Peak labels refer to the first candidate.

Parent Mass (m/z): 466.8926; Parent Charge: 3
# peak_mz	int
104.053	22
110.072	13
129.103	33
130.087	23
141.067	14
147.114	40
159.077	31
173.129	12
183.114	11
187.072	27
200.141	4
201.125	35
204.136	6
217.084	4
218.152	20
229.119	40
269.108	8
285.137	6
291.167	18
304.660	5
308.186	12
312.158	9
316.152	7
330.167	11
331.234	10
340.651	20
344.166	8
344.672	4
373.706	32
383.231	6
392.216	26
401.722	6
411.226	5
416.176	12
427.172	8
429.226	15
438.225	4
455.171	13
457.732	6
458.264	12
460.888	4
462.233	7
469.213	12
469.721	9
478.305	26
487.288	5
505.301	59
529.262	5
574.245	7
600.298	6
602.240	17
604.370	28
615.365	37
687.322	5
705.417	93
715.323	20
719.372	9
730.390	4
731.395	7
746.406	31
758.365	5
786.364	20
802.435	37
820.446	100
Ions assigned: none
Leading candidate: not identified
Measured neutral mass: 1397.656 Da

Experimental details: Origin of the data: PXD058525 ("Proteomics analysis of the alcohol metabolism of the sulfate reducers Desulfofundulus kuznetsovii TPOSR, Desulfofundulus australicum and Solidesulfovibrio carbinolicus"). Experimental condition: material: cells; genotype: wild type; treatment: electron donor: ethanol; dose: 20 mM; medium: sulfate basal medium with cobalt and vitamin B12; time: mid-exponential phase. The proteins had been digested by trypsin. The instrument was Orbitrap Exploris 480, and the fragmentation method was HCD.